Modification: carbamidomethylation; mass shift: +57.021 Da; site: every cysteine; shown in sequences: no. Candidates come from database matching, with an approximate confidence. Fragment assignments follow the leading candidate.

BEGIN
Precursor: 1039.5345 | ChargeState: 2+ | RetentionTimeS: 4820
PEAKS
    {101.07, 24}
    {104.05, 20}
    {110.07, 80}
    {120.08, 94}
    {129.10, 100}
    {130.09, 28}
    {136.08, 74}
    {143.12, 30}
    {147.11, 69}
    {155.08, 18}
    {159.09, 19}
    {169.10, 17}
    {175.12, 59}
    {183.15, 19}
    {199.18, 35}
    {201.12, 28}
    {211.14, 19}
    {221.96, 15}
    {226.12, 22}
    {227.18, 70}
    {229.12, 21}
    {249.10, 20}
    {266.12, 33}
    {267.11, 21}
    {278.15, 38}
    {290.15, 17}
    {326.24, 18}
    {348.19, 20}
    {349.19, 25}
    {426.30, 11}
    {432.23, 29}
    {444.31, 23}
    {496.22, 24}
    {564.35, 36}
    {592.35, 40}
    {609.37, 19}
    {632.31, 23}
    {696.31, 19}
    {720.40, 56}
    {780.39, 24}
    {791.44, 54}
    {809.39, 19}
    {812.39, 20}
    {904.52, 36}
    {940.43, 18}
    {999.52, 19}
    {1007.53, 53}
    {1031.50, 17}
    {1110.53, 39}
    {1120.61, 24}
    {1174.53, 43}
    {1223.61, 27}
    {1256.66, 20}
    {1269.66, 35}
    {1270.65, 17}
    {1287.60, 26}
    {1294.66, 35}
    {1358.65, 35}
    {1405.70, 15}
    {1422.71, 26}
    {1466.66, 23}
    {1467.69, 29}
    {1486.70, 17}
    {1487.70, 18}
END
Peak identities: 101.07 -> Q immonium, 104.05 -> M immonium, 110.07 -> H immonium, 120.08 -> F immonium, 129.10 -> y1-H2O, 130.09 -> y1-NH3, 147.11 -> y1, 199.18 -> a2, 201.12 -> internal IS, 227.18 -> b2, 229.12 -> internal VE, 249.10 -> internal EH-H2O, 266.12 -> internal HQ, 267.11 -> internal EH, 278.15 -> y2, 326.24 -> b3, 348.19 -> internal ISF, 349.19 -> y3, 432.23 -> y4-CH4SO, 496.22 -> y4, 564.35 -> a5, 592.35 -> b5, 632.31 -> y6-CH4SO, 696.31 -> y6, 720.40 -> b6, 780.39 -> y14-CH4SO++, 791.44 -> b7, 809.39 -> y7, 812.39 -> y14++, 904.52 -> b8, 940.43 -> y8, 1007.53 -> prec-CH4SO++, 1110.53 -> y10-CH4SO, 1120.61 -> b10-H2O, 1174.53 -> y10, 1223.61 -> y11-CH4SO, 1269.66 -> b11, 1287.60 -> y11, 1294.66 -> y12-CH4SO, 1358.65 -> y12, 1422.71 -> y13-CH4SO, 1486.70 -> y13, 1487.70 -> y13 iso1
Assignment: LLVEHQAISFMLAEM(ox)AMK (good)
Calculated mass: 2077.0410 Da | Precursor mass error: +6.5 ppm | Backbone bonds with an ion: 14 of 17 | Precursor neutral mass: 2077.054 Da | Order not shown by the fragments: S9-F10, A13-E14

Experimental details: Organism: Homo sapiens. Conditions of this sample: material: liver tissue; method: LC-MS/MS, Q Exactive HF. Protease for the digest: trypsin. Dissociation method: HCD.